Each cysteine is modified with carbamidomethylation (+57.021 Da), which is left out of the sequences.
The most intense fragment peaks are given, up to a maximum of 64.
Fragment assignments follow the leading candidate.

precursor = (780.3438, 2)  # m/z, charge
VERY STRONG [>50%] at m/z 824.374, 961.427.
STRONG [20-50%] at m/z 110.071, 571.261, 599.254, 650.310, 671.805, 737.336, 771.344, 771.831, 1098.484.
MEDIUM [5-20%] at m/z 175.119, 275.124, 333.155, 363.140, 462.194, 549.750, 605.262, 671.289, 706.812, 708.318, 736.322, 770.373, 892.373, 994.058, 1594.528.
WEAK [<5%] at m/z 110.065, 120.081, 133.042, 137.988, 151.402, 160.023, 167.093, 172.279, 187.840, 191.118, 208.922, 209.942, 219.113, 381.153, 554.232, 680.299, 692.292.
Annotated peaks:
y1 +R 175.119
y5 650.310
y6 +S 737.336
y7 +S 824.374
y8 +H 961.427
y9 +H 1098.484
y9²⁺ 549.750
y11²⁺ +NE 671.289
y12²⁺ +A 706.812
b2 +FA 219.113
b3 +N 333.155
b4 +E 462.194
b5 +H 599.254
b6 +H 736.322
y10-H2O²⁺ 605.262
b8-H2O 892.373
a2 191.118
a5 571.261
a6 708.318
prec-H2O²⁺ 771.344
prec-NH3²⁺ 771.831
int HH 275.124
int NEH-H2O 363.140
int NEH 381.153
Imm-H 110.071
Imm-F 120.081
Imm-C(cam) 133.042
Peptide: FANEHHSSPCAFR (prob. 99%)
Elemental formula: C67H94N22O20S; Mass error: -0.3 ppm; Share of listed intensity explained: 88%; Protein match: 1-deoxy-D-xylulose-5-phosphate synthase (dxs, A0A7K1NZ76); Location: 453-465; Protein's organism: Helicobacter pylori; Observed mass: 1558.673 Da; Order taken from the database: P9-F12

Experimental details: Sample details: organism: Helicobacter pylori. For digestion, trypsin was used.